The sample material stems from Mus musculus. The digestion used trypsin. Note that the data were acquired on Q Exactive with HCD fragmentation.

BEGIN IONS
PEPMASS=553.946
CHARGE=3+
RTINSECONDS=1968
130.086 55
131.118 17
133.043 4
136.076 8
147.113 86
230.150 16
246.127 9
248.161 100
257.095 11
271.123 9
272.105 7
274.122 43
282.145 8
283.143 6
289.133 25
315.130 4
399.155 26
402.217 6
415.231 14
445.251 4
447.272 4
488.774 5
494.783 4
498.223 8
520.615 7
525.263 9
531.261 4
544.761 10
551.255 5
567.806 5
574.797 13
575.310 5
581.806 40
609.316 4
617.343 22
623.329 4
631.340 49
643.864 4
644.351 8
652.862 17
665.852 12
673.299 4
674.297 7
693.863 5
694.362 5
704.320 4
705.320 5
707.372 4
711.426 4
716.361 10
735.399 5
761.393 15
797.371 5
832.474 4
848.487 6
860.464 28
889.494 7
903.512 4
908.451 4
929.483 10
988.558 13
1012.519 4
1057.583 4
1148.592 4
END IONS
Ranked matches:
1. IC[Carbamidomethyl]KPVLHQGEVC[Trioxidation]TK [favoured, 80%]
2. another sequence or form [outside chance, 20%]
Ion assignments: 130.09 y1-NH3+, 133.04 imm C(cam), 147.11 y1+, 230.15 y2-H2O+, 246.13 a2+, 248.16 y2+, 274.12 b2+, 289.13 internal C[Carbamidomethyl]K, 315.13 internal QGE, 399.16 y3+, 402.22 b3+, 447.27 internal PVLH, 488.77 b8++, 498.22 y4+, 581.81 b10++, 631.34 b11++, 693.86 y12++, 694.36 y12++ M+1, 711.43 b6+, 848.49 b7+